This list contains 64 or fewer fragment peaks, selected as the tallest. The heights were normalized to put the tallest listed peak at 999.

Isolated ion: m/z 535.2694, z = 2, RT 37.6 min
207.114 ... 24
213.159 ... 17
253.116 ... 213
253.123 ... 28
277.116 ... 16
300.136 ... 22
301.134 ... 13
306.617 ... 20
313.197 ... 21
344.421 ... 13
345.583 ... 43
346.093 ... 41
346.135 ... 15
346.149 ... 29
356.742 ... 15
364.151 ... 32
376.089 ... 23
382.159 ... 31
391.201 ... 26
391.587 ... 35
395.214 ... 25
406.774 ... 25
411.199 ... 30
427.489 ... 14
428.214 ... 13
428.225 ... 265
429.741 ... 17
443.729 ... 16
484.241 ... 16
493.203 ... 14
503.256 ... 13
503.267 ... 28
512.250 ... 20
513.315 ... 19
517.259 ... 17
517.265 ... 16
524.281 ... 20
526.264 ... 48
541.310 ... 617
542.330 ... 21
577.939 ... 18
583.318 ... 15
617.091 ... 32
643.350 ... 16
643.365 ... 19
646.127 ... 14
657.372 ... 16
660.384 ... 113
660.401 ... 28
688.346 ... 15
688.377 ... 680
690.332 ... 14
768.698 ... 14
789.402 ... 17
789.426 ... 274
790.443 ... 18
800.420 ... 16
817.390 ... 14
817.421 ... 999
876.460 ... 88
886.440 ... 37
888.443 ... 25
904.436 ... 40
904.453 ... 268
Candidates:
1. RGVDLFESF [secure]
Intensity explained: 80%; Taxon: Mus musculus; Precursor neutral mass: 1068.524 Da; Residues whose order the peaks leave open: R1-V3
Peaks accounted for: {"y2": 253.12, "y3": 382.16, "b3": 313.20, "b4": 428.23, "b5": 541.31, "b6": 688.38, "b7": 817.42, "b8": 904.45, "y3-H2O": 364.15, "b4-NH3": 411.20, "b5-NH3": 524.28, "b8-H2O": 886.44, "b8-H2O++": 443.73, "a5": 513.32, "a6": 660.38, "a7": 789.43, "a8": 876.46, "precursor-H2O++": 526.26, "FE internal": 277.12}

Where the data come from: The sample originates from Mus musculus. Sample details: material: plasma; extract: endogenous peptide extract. Sample preparation did not include digestion with a protease. MS used: timsTOF HT.